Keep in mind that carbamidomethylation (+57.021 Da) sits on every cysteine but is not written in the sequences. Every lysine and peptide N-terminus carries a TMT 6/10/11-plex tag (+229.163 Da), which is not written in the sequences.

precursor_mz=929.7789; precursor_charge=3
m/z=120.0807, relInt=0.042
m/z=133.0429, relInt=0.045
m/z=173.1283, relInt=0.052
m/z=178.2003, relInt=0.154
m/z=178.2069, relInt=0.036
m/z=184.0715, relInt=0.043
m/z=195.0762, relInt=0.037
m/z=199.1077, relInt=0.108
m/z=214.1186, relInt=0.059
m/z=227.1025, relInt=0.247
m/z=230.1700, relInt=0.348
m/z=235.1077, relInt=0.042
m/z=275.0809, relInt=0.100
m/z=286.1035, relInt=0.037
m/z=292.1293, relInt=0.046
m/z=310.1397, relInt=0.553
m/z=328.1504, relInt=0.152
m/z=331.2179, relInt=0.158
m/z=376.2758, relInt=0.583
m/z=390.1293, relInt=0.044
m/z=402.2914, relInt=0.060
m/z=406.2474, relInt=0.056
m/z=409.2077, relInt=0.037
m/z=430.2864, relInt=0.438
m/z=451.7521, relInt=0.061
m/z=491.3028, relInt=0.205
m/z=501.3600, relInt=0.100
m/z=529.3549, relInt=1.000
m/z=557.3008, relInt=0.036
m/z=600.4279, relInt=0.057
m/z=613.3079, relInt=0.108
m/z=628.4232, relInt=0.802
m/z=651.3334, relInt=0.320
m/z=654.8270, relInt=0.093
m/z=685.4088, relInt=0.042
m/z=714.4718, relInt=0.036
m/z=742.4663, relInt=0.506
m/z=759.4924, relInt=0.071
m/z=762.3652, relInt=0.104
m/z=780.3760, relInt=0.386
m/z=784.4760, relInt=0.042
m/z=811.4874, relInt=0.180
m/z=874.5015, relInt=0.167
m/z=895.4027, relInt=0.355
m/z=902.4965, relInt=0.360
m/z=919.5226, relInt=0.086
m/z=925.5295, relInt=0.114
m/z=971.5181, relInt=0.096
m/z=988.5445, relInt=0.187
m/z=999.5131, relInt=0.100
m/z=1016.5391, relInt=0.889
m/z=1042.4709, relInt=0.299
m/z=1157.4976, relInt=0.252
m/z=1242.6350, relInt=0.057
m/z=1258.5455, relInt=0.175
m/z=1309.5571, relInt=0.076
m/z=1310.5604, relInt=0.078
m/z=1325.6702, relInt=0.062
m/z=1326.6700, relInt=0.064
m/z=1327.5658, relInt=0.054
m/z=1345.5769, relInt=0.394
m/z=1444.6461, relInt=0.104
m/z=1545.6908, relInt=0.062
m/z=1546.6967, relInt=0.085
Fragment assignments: 376.2758 = y1; 491.3028 = y2; 651.3334 = y3; 780.3760 = y4; 895.4027 = y5; 1042.4709 = y6; 1157.4976 = y7; 1258.5455 = y8; 1345.5769 = y9; 1444.6461 = y10; 1545.6908 = y11; 331.2179 = b1; 430.2864 = b2; 529.3549 = b3; 628.4232 = b4; 742.4663 = b5; 902.4965 = b6; 1016.5391 = b7; 1242.6350 = b9; 762.3652 = y4-H2O; 1327.5658 = y9-H2O; 999.5131 = b7-NH3; 1325.6702 = b10-H2O; 402.2914 = a2; 501.3600 = a3; 600.4279 = a4; 714.4718 = a5; 874.5015 = a6; 988.5445 = a7; 199.1077 = int(PE-CO); 214.1186 = int(VN); 227.1025 = int(PE); 275.0809 = int(NC); 310.1397 = int(PET-H2O); 328.1504 = int(PET); 120.0807 = imm F; 133.0429 = imm C(cam); 230.1700 = whole tag; 1326.6700 = b10-H2O isotope; 1546.6967 = y11 isotope
Candidates:
1. TVVVNCNPETVSTDFDECDK [99%]
Modifications: only the fixed ones; Molecular formula: C111[13C]8H189N27[15N]2O43S2; Calculated mass: 2786.3145 Da; Cleavages seen: 18 of 19; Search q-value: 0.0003; Taxon: Mus musculus; Measured neutral mass: 2786.315 Da; Order taken from the database: P8-E9

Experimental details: Sample from Mus musculus. The sample: run type: fraction series; material: liver; genotype: Hlcs floxed; time: 24 h fasted; tmt mix: eGFP-injected control and iCre-injected Hlcs liver knockout; fraction: 18. The protease used was trypsin. The instrument was Orbitrap Fusion Lumos, and the fragmentation method was HCD.